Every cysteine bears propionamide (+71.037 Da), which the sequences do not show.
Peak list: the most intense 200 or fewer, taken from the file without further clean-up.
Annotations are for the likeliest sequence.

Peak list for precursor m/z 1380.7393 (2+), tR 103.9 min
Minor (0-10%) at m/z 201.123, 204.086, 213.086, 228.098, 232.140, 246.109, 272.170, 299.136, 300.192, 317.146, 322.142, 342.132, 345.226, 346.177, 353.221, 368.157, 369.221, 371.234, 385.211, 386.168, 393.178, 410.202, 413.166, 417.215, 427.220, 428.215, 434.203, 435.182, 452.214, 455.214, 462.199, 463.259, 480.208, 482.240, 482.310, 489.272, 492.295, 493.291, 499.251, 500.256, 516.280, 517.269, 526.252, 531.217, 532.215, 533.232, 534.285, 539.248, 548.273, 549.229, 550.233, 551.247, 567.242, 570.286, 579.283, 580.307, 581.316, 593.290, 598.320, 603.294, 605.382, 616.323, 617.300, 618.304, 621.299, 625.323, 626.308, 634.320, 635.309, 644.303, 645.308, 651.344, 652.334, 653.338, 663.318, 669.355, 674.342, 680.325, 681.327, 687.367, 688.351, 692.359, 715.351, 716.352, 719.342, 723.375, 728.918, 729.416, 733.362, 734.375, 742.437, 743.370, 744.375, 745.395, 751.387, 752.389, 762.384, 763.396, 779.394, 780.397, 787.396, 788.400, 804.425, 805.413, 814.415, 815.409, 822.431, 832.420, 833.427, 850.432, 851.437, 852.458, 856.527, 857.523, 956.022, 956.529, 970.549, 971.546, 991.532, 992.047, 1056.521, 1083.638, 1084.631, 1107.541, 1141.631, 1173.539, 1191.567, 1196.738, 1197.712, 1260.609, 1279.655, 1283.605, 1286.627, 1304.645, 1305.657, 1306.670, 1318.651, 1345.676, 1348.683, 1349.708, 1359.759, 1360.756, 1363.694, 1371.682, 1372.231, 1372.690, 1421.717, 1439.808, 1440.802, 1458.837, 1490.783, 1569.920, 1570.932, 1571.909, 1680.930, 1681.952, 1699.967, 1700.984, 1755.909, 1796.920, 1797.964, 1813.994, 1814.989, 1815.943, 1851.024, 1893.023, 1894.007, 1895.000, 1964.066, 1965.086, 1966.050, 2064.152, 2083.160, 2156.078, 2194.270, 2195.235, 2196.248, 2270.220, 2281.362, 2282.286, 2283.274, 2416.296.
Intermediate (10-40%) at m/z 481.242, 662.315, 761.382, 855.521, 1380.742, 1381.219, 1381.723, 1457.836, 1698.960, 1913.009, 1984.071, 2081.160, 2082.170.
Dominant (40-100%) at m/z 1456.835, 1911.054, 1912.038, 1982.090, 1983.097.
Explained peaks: 232.140 = y2 +GR, 345.226 = y3 +L, 492.295 = y4 +F, 605.382 = y5 +L, 742.437 = y6 +H, 855.521 = y7 +L, 970.549 = y8 +D, 1083.638 = y9 +L, 1196.738 = y10 +L, 1359.759 = y11 +Y, 1456.835 = y12 +P, 728.918 = y12++, 1569.920 = y13 +I, 1698.960 = y14 +E, 1813.994 = y15 +D, 1911.054 = y16 +P, 956.022 = y16++, 1982.090 = y17 +A, 991.532 = y17++, 2081.160 = y18 +V, 2194.270 = y19 +L, 246.109 = b3 +SGT, 317.146 = b4 +A, 480.208 = b5 +Y, 567.242 = b6 +S, 680.325 = b7 +L, 779.394 = b8 +V, 850.432 = b9 +A, 1191.567 = b12 +PDE, 1304.645 = b13 +I, 2156.078 = b20, 1439.808 = y12-NH3, 1680.930 = y14-H2O, 1893.023 = y16-H2O, 1894.007 = y16-NH3, 1964.066 = y17-H2O, 1965.086 = y17-NH3, 2064.152 = y18-NH3, 228.098 = b3-H2O, 299.136 = b4-H2O, 462.199 = b5-H2O, 549.229 = b6-H2O, 662.315 = b7-H2O, 761.382 = b8-H2O, 832.420 = b9-H2O, 1173.539 = b12-H2O, 1286.627 = b13-H2O, 452.214 = a5, 539.248 = a6, 652.334 = a7, 1372.231 = prec-NH3++, 1380.742 = prec++, 201.123 = int(SL), 213.086 = int(PD), 300.192 = int(SLV), 322.142 = int(AYS), 342.132 = int(PDE), 393.178 = int(GTAY), 413.166 = int(APDE), 455.214 = int(PDEI), 463.259 = int(YSLV), 550.233 = b6-H2O isotope, 653.338 = a7 isotope, 663.318 = b7-H2O isotope, 681.327 = b7 isotope, 729.416 = y12++ isotope, 762.384 = b8-H2O isotope, 780.397 = b8 isotope, 833.427 = b9-H2O isotope, 851.437 = b9 isotope, 856.527 = y7 isotope, 857.523 = y7 2nd isotope, 956.529 = y16++ isotope, 971.546 = y8 isotope, 1305.657 = b13 isotope, 1306.670 = b13 2nd isotope, 1360.756 = y11 isotope, 1440.802 = y12-NH3 isotope, 1457.836 = y12 isotope, 1458.837 = y12 2nd isotope, 1570.932 = y13 isotope, 1699.967 = y14 isotope, 1700.984 = y14 2nd isotope, 1814.989 = y15 isotope, 1895.000 = y16-NH3 isotope, 1983.097 = y17 isotope, 2082.170 = y18 isotope, 2083.160 = y18 2nd isotope
Proposed peptide: SGTAYSLVAPDEIPYLLDLHLFLGR
Estimated confidence: secure, 99%
Elemental formula: C129H198N30O37
Precursor mass error: +3.8 ppm
Matched intensity: 64%
Backbone bonds with an ion: 21 of 24
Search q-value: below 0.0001
Observed mass: 2759.464 Da

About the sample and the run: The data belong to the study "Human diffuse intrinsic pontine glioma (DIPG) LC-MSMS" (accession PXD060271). Species: Homo sapiens. Peptides were generated by digestion with trypsin. For these measurements the instrument was Q Exactive HF and fragmentation was done by HCD.